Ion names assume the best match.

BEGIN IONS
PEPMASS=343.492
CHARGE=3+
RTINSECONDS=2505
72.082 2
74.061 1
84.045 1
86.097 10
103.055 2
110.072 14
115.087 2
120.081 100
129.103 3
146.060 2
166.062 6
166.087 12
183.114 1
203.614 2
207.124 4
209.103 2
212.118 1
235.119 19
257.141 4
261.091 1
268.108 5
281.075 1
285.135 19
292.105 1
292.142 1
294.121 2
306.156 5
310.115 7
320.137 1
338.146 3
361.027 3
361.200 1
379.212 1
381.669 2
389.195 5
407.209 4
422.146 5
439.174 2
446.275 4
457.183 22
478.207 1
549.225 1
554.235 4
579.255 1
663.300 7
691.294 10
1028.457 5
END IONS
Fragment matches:
74.061 imm T
110.072 imm H
120.081 imm F
166.087 y1
207.124 internal PH-CO
209.103 internal HA
235.119 internal PH
257.141 a2
285.135 b2
306.156 internal PHA
310.115 internal HGD
381.669 b7 2+
439.174 b4-H2O
457.183 b4
554.235 b5
663.300 a6
691.294 b6
1028.457 parent
Proposed peptide: FHGDPHATF
Conf.: secure
PTMs: none
Molecular formula: C48H61N13O13
Explained intensity: 77%
Backbone bonds with an ion: 6 of 8
Neutral mass: 1027.454 Da

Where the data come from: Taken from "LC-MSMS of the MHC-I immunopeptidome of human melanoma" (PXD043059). This sample is of Homo sapiens origin. Conditions of this sample: extract: MHC class I immunoprecipitated peptides. Take into account that no protease digestion was applied to these peptides. Measurements were performed with orbitrap as the instrument.